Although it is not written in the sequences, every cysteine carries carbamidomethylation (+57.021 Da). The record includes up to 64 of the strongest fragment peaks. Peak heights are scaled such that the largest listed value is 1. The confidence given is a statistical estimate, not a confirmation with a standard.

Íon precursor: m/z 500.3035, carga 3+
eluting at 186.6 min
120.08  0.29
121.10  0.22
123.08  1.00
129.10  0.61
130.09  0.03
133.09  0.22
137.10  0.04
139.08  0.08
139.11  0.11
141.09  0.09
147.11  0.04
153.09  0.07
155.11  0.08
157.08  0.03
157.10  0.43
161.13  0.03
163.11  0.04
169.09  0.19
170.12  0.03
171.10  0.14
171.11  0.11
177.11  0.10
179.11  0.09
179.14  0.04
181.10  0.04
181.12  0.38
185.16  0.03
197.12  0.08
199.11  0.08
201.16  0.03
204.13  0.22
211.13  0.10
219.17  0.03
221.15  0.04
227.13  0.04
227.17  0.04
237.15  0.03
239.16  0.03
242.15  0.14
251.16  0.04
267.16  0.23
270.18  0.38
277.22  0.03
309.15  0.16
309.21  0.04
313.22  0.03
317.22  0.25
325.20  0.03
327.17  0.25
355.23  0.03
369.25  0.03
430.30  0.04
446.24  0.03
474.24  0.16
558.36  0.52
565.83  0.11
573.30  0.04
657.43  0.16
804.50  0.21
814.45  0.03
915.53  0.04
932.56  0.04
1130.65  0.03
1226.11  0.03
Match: (carb)-ILVPTQFVGAIIGK
How sure: weak, 50%
Other contenders: (carb)-LLVPTQFVGAIIGK (weak, 50%)
Observed mass: 1497.889 Da
Fragment ions under the best match: 147.11 -> y1 +K, 204.13 -> y2 +G, 317.22 -> y3 +I, 430.30 -> y4 +I, 558.36 -> y6 +GA, 657.43 -> y7 +V, 804.50 -> y8 +F, 932.56 -> y9 +Q, 1130.65 -> y11 +PT, 565.83 -> y11(2+), 157.10 -> b1 +(carb)-I, 270.18 -> b2 +L, 369.25 -> b3 +V, 130.09 -> y1-17, 915.53 -> y9-17, 129.10 -> a1, 171.11 -> int(IG), 181.10 -> int(PT-18), 199.11 -> int(PT), 227.17 -> int(II), 242.15 -> int(GAI), 309.15 -> int(PTQ-18), 327.17 -> int(PTQ), 355.23 -> int(GAII), 474.24 -> int(PTQF), 573.30 -> int(PTQFV), 120.08 -> immonium F

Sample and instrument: The biological material was derived from Homo sapiens. Sample conditions: run type: fraction series; strain: HEK293; material: cells; dose: 1 mg peptide; fraction: 04. Proteins were subjected to digestion with trypsin. Peptide fragmentation: HCD.